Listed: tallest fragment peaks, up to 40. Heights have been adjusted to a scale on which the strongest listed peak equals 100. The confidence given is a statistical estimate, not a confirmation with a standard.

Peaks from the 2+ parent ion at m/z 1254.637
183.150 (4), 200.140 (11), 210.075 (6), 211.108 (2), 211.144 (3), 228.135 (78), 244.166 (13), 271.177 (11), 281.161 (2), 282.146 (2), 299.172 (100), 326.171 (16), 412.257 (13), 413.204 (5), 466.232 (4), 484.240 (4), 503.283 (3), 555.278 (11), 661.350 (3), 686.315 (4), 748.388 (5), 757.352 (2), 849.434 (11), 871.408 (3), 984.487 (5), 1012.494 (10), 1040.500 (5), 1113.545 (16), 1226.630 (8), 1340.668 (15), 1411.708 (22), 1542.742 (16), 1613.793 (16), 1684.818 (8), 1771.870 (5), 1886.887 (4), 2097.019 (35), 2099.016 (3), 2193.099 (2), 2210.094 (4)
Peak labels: internal LP-28 (183.150), a2 (200.140), b2-17 (211.108), internal LP (211.144), b2 (228.135), y2 (244.166), a3 (271.177), b3-18 (281.161), b3-17 (282.146), b3 (299.172), internal PLD (326.171), b4 (412.257), internal PLDS (413.204), internal PLDSA (484.240), y5 (503.283), internal PLDSAA (555.278), y7 (661.350), y8 (748.388), y9 (849.434), y10 (1012.494), y21-17(2+) (1040.500), y11 (1113.545), y12 (1226.630), y13 (1340.668), y14 (1411.708), y15 (1542.742), y16 (1613.793), y17 (1684.818), y18 (1771.870), y19 (1886.887), y21 (2097.019), y22-17 (2193.099), y22 (2210.094)
ID: NLALPLDSAAMANLTYTSGTTGTPK
Confidence: 99%
PTMs: none
Elemental formula: C108H178N28O38S
Theoretical neutral mass: 2507.2578 Da
Share of listed intensity explained: 95%
Cleavages seen: 18 of 24
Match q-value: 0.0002
From protein: Surfactin synthase subunit 1 (srfAA, P27206)
Location: 1640-1664
Organism: Bacillus subtilis
Precursor neutral mass: 2507.259 Da
Stretches of unproven order: N1-L2, P5-L6, G19-T20, T21-T23, P24-K25

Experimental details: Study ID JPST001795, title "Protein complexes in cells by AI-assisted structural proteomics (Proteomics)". Sampled organism(s): Bacillus subtilis subsp. subtilis str. 168. The sample: strain: 168. The digest was prepared with trypsin. Mass spectrometer used: Q Exactive.